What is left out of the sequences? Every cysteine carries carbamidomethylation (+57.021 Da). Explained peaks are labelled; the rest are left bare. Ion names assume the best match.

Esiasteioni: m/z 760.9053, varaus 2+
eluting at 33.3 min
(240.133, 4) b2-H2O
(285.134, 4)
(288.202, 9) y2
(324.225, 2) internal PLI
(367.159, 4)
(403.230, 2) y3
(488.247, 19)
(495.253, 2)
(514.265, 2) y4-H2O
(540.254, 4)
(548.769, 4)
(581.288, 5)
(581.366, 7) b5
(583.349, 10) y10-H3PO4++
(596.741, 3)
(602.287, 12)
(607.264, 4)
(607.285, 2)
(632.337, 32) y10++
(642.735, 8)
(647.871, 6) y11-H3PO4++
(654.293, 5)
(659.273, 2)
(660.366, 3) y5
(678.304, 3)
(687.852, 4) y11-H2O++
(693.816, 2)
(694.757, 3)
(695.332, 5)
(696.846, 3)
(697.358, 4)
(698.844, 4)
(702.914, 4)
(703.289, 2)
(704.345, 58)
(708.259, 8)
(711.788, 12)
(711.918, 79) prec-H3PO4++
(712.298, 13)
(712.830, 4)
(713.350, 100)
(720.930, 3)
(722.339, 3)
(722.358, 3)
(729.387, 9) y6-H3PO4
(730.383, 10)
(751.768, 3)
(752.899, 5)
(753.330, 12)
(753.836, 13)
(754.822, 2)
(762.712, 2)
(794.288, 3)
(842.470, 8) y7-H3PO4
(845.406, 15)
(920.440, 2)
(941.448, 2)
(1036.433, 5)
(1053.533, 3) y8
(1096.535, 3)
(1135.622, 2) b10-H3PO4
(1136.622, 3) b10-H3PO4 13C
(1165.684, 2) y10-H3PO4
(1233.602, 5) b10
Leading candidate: KEPLILS[Phospho]KEDIR
Chance of being right: 50%
Other contenders: KEPLIIS[Phospho]KEDIR 50%
I/L variants: identical fragment masses.

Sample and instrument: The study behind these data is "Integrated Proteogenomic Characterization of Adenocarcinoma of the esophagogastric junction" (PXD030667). The sample comes from Homo sapiens. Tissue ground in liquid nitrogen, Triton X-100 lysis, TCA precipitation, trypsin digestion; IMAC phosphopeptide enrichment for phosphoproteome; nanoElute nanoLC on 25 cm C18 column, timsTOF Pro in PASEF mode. The peptides result from digestion with trypsin.